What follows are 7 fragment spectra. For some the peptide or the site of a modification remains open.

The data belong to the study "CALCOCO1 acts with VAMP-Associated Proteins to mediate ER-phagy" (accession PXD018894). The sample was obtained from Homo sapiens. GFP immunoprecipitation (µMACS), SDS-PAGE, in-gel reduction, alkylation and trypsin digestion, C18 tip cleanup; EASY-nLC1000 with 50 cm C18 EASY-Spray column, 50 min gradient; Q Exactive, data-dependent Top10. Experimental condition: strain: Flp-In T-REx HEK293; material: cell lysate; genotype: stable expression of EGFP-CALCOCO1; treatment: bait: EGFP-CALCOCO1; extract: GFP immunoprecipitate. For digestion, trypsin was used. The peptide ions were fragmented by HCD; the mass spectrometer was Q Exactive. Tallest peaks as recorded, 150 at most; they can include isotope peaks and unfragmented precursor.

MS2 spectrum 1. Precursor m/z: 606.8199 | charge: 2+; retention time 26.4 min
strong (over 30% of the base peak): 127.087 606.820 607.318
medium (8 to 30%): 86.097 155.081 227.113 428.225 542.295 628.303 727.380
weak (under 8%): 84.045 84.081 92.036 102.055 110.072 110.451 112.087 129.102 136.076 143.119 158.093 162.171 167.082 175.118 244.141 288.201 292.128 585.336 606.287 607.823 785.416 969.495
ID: SRLEVAEVN[-17.0265]GR 70%
Ions assigned: imm. E-H2O (84.05) | imm. L/I (86.10) | imm. E (102.06) | imm. R-NH3 (112.09) | y1-NH3 (158.09) | y1 (175.12) | b2-NH3 (227.11) | b2 (244.14) | y4 (428.23) | b5 (585.34) | prec++ (606.82) | prec++ 13C (607.32) | prec++ 13C2 (607.82) | y6 (628.30) | y7 (727.38) | b7 (785.42) | y9 (969.50)

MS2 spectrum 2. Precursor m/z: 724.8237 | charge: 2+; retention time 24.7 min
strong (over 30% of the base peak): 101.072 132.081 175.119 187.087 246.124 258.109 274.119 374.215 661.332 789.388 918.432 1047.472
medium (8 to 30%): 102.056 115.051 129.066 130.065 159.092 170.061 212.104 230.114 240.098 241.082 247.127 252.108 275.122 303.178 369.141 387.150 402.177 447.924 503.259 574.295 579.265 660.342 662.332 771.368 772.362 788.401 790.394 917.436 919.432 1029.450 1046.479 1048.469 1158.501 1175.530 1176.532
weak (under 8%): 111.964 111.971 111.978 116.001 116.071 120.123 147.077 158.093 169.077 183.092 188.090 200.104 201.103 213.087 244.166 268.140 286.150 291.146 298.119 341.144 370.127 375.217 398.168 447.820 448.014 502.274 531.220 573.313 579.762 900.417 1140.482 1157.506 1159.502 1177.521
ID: SWQEEQSAQ[+0.9840]AQR 98%
Ions assigned: imm. Q (101.07) | imm. E (102.06) | y1-NH3 (158.09) | imm. W (159.09) | y1 (175.12) | internal-AQ (200.10) | internal-QE-CO (230.11) | internal-QE-H2O (240.10) | a2 (246.12) | a2 13C (247.13) | internal-QE (258.11) | b2 (274.12) | b2 13C (275.12) | y2-NH3 (286.15) | y2 (303.18) | internal-QEE-H2O (369.14) | y3 (374.22) | y3 13C (375.22) | internal-QEE (387.15) | b3 (402.18) | y4 (503.26) | b4 (531.22) | y5 (574.30) | y10-H2O++ (579.27) | y10-H2O++ 13C (579.76) | y6 (661.33) | y6 13C (662.33) | y7-NH3 (772.36) | y7 (789.39) | y7 13C (790.39) | y8-H2O (900.42) | y8 (918.43) | y8 13C (919.43) | y9 (1047.47) | y9 13C (1048.47) | y10-NH3 (1158.50) | y10-NH3 13C (1159.50) | y10 (1175.53) | y10 13C (1176.53)

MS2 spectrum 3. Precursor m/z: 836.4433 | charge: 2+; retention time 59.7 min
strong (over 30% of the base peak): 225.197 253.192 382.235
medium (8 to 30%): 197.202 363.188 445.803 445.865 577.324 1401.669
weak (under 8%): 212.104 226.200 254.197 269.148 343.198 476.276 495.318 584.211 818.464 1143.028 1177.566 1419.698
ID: [+26.0157]-ILELEDDIQTISEK 85%
Ions assigned: a2 (225.20) | a2 13C (226.20) | b2 (253.19) | b2 13C (254.20) | internal-IQT (343.20) | y3 (363.19) | b3 (382.24) | y4 (476.28) | b4 (495.32) | y5 (577.32) | y7 (818.46) | y10 (1177.57) | y12-H2O (1401.67) | y12 (1419.70)

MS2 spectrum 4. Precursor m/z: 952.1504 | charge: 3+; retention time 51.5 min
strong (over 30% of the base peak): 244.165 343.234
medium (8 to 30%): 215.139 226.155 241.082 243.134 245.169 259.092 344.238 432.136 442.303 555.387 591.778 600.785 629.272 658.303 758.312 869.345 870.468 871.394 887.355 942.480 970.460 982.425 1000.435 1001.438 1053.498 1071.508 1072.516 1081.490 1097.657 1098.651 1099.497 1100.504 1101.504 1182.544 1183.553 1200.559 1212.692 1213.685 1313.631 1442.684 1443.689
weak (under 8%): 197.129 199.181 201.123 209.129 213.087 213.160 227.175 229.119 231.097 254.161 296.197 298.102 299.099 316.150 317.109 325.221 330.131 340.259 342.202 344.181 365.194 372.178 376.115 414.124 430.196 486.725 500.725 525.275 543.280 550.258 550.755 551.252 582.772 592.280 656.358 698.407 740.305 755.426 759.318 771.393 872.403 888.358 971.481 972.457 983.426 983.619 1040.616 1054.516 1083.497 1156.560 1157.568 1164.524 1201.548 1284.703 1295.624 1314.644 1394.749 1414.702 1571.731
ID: EPRPM[+31.9898]DELVTLEEADGGSDILLVVPK 80%
Ions assigned: internal-VP (197.13) | internal-IL-CO (199.18) | internal-VT (201.12) | internal-LV (213.16) | internal-TL (215.14) | y2-H2O (226.16) | internal-IL (227.18) | internal-DI (229.12) | internal-EE-CO (231.10) | internal-EE-H2O (241.08) | internal-EL (243.13) | y2 (244.17) | y2 13C (245.17) | internal-PR (254.16) | internal-EE (259.09) | internal-VVP (296.20) | internal-SDI (316.15) | internal-DGGS (317.11) | y3-H2O (325.22) | internal-EEA (330.13) | internal-ILL (340.26) | internal-ELV (342.20) | y3 (343.23) | internal-TLE (344.18) | y3 13C (344.24) | b3-H2O (365.19) | internal-LEE (372.18) | internal-PM[+31.9898]D (376.12) | y4 (442.30) | b8++ (500.73) | b9++ (550.26) | y5 (555.39) | b10-H2O++ (591.78) | b10-H2O++ 13C (592.28) | b10++ (600.79) | internal-PRPM[+31.9898]D (629.27) | b6-H2O (740.31) | b6 (758.31) | b6 13C (759.32) | b7-H2O (869.35) | b7 (887.36) | b7 13C (888.36) | b8-H2O (982.43) | b8-H2O 13C (983.43) | y9 (983.62) | b8 (1000.44) | b8 13C (1001.44) | a9 (1071.51) | a9 13C (1072.52) | b9-H2O (1081.49) | y11 (1097.66) | y11 13C (1098.65) | b9 (1099.50) | b9 13C (1100.50) | b9 13C2 (1101.50) | b10-H2O (1182.54) | b10-H2O 13C (1183.55) | b10 (1200.56) | y12 (1212.69) | b11-H2O (1295.62) | b11 (1313.63) | b11 13C (1314.64) | y14-H2O (1394.75) | b12 (1442.68) | b12 13C (1443.69) | b13 (1571.73)

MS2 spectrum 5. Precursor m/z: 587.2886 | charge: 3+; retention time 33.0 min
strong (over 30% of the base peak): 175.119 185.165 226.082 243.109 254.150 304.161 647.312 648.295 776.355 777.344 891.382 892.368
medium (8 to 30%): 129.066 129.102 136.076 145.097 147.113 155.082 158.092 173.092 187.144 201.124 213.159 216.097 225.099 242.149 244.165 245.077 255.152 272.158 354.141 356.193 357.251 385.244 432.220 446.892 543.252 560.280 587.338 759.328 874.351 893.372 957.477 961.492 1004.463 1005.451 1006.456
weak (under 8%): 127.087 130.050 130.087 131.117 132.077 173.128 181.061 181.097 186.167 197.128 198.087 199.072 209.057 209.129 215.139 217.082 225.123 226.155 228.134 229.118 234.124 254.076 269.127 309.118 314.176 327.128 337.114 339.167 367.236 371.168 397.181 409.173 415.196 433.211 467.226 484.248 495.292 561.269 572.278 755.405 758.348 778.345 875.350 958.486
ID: ATVLQNQLDESQQER picked at isotope +1 75%; ATVLQN[+0.9840]QLDESQQER 5%
Ions assigned, taking the likeliest candidate: a2 (145.10) | b2-H2O (155.08) | y1-NH3 (158.09) | b2 (173.09) | internal-TV-CO (173.13) | y1 (175.12) | internal-VL-CO (185.17) | internal-VL-CO 13C (186.17) | internal-SQ-H2O (198.09) | internal-ES-H2O (199.07) | internal-TV (201.12) | internal-VL (213.16) | internal-SQ (216.10) | internal-ES (217.08) | internal-LD (229.12) | internal-LQ (242.15) | internal-QN (243.11) | a3 (244.17) | internal-DE (245.08) | b3-H2O (254.15) | b3-H2O 13C (255.15) | b3 (272.16) | y2 (304.16) | internal-LQN (356.19) | a4 (357.25) | b4-H2O (367.24) | internal-QNQ (371.17) | b4 (385.24) | y3-NH3 (415.20) | y3 (432.22) | internal-LQNQ (484.25) | b5-H2O (495.29) | y4-NH3 (543.25) | y4 (560.28) | y5 (647.31) | b7 (755.41) | y6-H2O (758.35) | y6-NH3 (759.33) | y6 (776.36) | y7-NH3 (874.35) | y7-NH3 13C (875.35) | y7 (891.38) | y8 (1004.46)

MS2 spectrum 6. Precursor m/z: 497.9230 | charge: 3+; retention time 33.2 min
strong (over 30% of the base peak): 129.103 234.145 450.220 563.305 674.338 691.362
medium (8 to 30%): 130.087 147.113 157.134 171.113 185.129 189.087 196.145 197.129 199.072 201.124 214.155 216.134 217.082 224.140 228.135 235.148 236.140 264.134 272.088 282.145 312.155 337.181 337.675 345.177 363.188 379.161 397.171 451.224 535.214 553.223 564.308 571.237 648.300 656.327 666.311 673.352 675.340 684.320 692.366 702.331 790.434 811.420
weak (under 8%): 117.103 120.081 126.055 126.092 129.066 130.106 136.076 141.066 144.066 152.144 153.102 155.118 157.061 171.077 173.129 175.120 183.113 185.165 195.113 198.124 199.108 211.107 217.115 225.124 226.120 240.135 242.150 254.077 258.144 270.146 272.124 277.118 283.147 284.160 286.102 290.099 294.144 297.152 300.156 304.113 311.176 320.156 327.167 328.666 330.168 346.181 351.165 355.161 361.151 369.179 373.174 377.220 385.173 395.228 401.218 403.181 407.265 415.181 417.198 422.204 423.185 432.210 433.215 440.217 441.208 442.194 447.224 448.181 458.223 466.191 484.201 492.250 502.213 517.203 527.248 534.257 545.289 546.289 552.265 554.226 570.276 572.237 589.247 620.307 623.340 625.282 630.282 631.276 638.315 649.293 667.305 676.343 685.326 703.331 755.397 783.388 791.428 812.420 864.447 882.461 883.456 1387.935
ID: [+42.0106]-EKDSSLVQLSESK 80%; EK[+42.0106]DSSLVQLSESK 5%
Ions assigned, taking the likeliest candidate: y1-H2O (129.10) | y1-NH3 (130.09) | y1-H2O 13C (130.11) | a1 (144.07) | y1 (147.11) | internal-SL-CO (173.13) | internal-SL-H2O (183.11) | internal-SE-CO (189.09) | internal-SE-H2O (199.07) | internal-SL (201.12) | internal-QL-CO (214.16) | y2-H2O (216.13) | internal-SE (217.08) | internal-VQ (228.14) | y2 (234.15) | y2 13C (235.15) | internal-QL (242.15) | internal-DSS-H2O (272.09) | b2-H2O (282.15) | b2-H2O 13C (283.15) | internal-SES-H2O (286.10) | internal-DSS (290.10) | b2 (300.16) | internal-SES (304.11) | internal-LSE-H2O (312.16) | internal-LSE (330.17) | y6-H2O++ (337.18) | y6-NH3++ (337.68) | y3-H2O (345.18) | y3-H2O 13C (346.18) | y3 (363.19) | b3-H2O (397.17) | internal-DSSL (403.18) | b3 (415.18) | internal-LSES (417.20) | y4-H2O (432.21) | y4-H2O 13C (433.22) | y4 (450.22) | y4 13C (451.22) | internal-QLSE (458.22) | b4-H2O (484.20) | prec-NH3+++ (492.25) | b4 (502.21) | y5-H2O (545.29) | y5-H2O 13C (546.29) | y5 (563.31) | y5 13C (564.31) | b5-H2O (571.24) | b5-H2O 13C (572.24) | b5 (589.25) | y6-H2O (673.35) | y6-NH3 (674.34) | y6-NH3 13C (675.34) | y6-NH3 13C2 (676.34) | b6-H2O (684.32) | b6-H2O 13C (685.33) | y6 (691.36) | y6 13C (692.37) | b6 (702.33) | b6 13C (703.33) | b7-H2O (783.39) | y7 (790.43)

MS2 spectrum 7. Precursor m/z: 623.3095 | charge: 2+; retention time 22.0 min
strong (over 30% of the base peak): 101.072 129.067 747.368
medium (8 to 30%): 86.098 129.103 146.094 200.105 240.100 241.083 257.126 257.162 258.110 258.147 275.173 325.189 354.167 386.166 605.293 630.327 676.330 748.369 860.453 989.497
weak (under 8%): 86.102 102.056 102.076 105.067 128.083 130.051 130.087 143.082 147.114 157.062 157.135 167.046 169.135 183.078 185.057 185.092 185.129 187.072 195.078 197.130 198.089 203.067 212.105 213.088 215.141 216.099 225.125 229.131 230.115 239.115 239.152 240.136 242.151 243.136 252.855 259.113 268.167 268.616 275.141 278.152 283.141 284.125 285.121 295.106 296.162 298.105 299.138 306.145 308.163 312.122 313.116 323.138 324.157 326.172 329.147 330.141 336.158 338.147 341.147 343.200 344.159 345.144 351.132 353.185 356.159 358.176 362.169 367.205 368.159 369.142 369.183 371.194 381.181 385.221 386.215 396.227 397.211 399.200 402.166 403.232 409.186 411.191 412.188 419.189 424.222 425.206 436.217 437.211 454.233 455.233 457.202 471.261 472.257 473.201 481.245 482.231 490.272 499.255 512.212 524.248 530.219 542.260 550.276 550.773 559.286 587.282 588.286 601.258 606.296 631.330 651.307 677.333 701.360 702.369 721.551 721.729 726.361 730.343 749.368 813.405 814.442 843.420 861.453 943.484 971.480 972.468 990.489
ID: GAQELAAS[+27.9949]SQQK 80%; GAQELAASS[+27.9949]QQK 5%
Ions assigned, taking the likeliest candidate: imm. L/I (86.10) | a2 (101.07) | imm. E (102.06) | a2 13C (102.08) | b2 (129.07) | y1-H2O (129.10) | y1-NH3 (130.09) | internal-AA (143.08) | y1 (147.11) | internal-LA-CO (157.14) | internal-S[+27.9949]S-H2O (185.06) | internal-LA (185.13) | internal-AS[+27.9949] (187.07) | internal-SQ-H2O (198.09) | internal-AQ (200.11) | internal-S[+27.9949]S (203.07) | internal-EL-CO (215.14) | internal-SQ (216.10) | internal-EL-H2O (225.13) | a3 (229.13) | internal-QE-CO (230.12) | b3-H2O (239.12) | b3-NH3 (240.10) | internal-EL (243.14) | b3 (257.13) | y2-H2O (257.16) | internal-QE (258.11) | y2-NH3 (258.15) | internal-QE 13C (259.11) | y2 (275.17) | internal-AQE (329.15) | internal-SQQ (344.16) | internal-AAS[+27.9949]S (345.14) | internal-QEL-H2O (353.19) | a4 (358.18) | b4-H2O (368.16) | b4-NH3 (369.14) | internal-QEL (371.19) | y3-H2O (385.22) | b4 (386.17) | internal-AS[+27.9949]SQ (402.17) | y3 (403.23) | a5 (471.26) | y4-H2O (472.26) | b5-H2O (481.25) | b5-NH3 (482.23) | b5 (499.26) | y10-H2O++ (550.28) | y10-H2O++ 13C (550.77) | y10++ (559.29) | y5-H2O (587.28) | y5-H2O 13C (588.29) | y5 (605.29) | y5 13C (606.30) | y6 (676.33) | y6 13C (677.33) | y7-NH3 (730.34) | y7 (747.37) | y7 13C (748.37) | y7 13C2 (749.37) | y8-NH3 (843.42) | y8 (860.45) | y8 13C (861.45) | y9-H2O (971.48) | y9-NH3 (972.47) | y9 (989.50)